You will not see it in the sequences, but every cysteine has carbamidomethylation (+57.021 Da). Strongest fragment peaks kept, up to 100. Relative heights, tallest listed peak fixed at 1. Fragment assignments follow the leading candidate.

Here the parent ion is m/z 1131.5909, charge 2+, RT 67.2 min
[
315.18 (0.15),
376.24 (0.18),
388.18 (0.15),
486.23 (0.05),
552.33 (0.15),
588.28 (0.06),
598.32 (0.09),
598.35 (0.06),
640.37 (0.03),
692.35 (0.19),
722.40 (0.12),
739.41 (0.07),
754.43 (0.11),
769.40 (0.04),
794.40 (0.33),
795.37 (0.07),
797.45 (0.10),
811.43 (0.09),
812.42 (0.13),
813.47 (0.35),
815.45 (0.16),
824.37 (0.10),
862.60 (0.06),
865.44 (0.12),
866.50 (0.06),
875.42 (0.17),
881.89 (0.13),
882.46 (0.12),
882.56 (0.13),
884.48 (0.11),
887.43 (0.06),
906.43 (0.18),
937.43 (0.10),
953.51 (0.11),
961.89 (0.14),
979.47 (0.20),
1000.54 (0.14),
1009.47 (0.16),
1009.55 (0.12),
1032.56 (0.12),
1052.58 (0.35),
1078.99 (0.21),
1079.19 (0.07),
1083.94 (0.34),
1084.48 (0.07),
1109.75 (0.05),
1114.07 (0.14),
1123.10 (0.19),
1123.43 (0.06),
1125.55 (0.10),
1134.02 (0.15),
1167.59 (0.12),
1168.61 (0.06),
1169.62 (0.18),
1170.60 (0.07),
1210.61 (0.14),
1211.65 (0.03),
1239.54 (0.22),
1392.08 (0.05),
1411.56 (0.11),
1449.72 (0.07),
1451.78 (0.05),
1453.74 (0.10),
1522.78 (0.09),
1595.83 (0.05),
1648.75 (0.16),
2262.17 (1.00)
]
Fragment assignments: y7 = 813.47, y8 = 884.48, y11 = 1210.61, y14 = 1451.78, y15 = 1522.78, b6 = 598.32, b9 = 811.43, b10 = 882.46, b11 = 953.51, b12 = 1052.58, b13 = 1167.59, b16 = 1449.72, b9-NH3 = 794.40, b10-NH3 = 865.44, precursor-NH3++ = 1123.10, precursor = 2262.17
Match: EALLGNAAAAAVDPNAPNVQVTR
Confidence: very likely
Molecular formula: C96H160N30O33; Theoretical neutral mass: 2261.1764 Da; Matched intensity: 36%; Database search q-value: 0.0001; From protein: Rho GDP-dissociation inhibitor 1 (GDIR, B5X0W2); Measured neutral mass: 2261.167 Da

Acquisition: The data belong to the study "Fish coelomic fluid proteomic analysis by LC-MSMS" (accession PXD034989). The proteins underwent trypsin digestion. Acquisition was done on timsTOF Pro.